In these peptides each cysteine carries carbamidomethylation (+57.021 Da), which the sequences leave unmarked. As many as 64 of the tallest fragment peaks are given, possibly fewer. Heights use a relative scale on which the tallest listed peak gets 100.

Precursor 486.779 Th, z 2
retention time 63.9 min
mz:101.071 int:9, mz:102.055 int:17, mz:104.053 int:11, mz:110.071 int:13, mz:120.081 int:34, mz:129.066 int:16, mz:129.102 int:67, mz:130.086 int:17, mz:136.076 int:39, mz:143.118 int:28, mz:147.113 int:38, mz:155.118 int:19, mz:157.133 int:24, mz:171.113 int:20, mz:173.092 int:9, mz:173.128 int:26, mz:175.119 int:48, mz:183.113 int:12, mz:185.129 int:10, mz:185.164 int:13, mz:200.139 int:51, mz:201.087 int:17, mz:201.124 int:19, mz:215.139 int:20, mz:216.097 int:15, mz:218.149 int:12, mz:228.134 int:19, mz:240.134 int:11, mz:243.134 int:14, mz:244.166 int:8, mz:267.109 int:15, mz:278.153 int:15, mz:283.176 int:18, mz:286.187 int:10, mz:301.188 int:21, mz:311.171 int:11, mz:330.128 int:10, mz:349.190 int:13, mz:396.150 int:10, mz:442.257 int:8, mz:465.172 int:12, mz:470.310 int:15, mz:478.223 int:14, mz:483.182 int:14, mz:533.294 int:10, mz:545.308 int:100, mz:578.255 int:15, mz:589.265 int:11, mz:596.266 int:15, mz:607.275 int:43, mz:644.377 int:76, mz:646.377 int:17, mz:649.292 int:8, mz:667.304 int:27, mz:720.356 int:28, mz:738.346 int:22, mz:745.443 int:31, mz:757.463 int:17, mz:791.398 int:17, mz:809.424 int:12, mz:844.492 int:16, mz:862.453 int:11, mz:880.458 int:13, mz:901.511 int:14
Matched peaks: {"a2+": 101.07, "immonium F": 120.08, "b2+": 129.07, "y1-H2O+": 129.10, "y1-NH3+": 130.09, "y1+": 147.11, "b3+": 216.10, "y2+": 244.17, "y3-H2O+": 283.18, "y3+": 301.19, "b4-H2O+": 311.17, "y9-H2O++": 442.26, "y5+": 545.31, "y6+": 644.38, "y7+": 757.46, "y8+": 844.49, "y9+": 901.51}
Sequence: AGSIVPFGPK [0.99]
Modifications: none
Elemental formula: C46H73N11O12
Calculated mass: 971.5440 Da
Share of listed intensity explained: 36%
Bonds covered: 8 of 9
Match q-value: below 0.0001
Measured neutral mass: 971.543 Da
Order not shown by the fragments: P6-F7
Probable co-eluting peptide: EHESLAALEEAMK (3+), giving b2+ 267.11, y2+ 278.15, y3+ 349.19, b3+ 396.15, b4+ 483.18, b5+ 596.27, y5+ 607.28, b6+ 667.30, y6+ 720.36, b7+ 738.35, y7+ 791.40

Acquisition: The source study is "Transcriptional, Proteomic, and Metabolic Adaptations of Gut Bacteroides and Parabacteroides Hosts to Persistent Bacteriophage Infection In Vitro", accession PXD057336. The peptides come from proteins digested with trypsin. MS instrument: Orbitrap Exploris 480 | fragmentation: HCD.